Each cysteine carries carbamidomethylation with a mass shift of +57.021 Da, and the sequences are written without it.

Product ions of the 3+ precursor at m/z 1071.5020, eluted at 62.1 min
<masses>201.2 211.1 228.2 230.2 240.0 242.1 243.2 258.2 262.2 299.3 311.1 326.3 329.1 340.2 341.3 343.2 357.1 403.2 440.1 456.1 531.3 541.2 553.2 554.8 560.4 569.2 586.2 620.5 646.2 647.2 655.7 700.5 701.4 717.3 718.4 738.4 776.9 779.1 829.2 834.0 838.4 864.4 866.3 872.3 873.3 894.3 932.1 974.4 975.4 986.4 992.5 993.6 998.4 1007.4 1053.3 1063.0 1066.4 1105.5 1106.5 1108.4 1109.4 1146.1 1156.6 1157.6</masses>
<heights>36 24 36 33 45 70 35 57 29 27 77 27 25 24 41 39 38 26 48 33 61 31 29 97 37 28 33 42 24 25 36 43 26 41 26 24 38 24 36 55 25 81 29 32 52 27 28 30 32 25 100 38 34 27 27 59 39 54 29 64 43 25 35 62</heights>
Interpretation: [Gln->pyro-Glu]-QQAESSDHNQMAVQEVNDLIQFADRLDK
Confidence: 99%
Other candidates: -
Molecular formula: C134H210N40O50S | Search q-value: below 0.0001 | Neutral mass: 3211.484 Da | Residues whose order the peaks leave open: Q1-Q2, S5-H8, N9-Q10, M11-Q14, V16-D18, R25-L26, D27-K28
Fragment matches:
mz,ion
262.2,y2
531.3,y4
646.2,y5
717.3,y6
864.4,y7
992.5,y8
1105.5,y9
838.4,y14^2
1053.3,y18^2
240.0,b2
311.1,b3
440.1,b4
866.3,b8
1108.4,b10
554.8,b10^2
834.0,b15^2
998.4,b18^2
993.6,y8 M+1
1106.5,y9 M+1
1109.4,b10 M+1

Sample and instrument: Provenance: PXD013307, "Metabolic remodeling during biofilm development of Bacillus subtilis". The sample was obtained from Bacillus subtilis subsp. subtilis NCIB 3610 = ATCC 6051 = DSM 10. Recorded for this sample: strain: NCIB 3610; material: pellicle biofilm cells; time: 28 h. Enzyme used for proteolysis: trypsin. Which fragmentation method? HCD. Expect fragment mass errors of up to 0.5 m/z.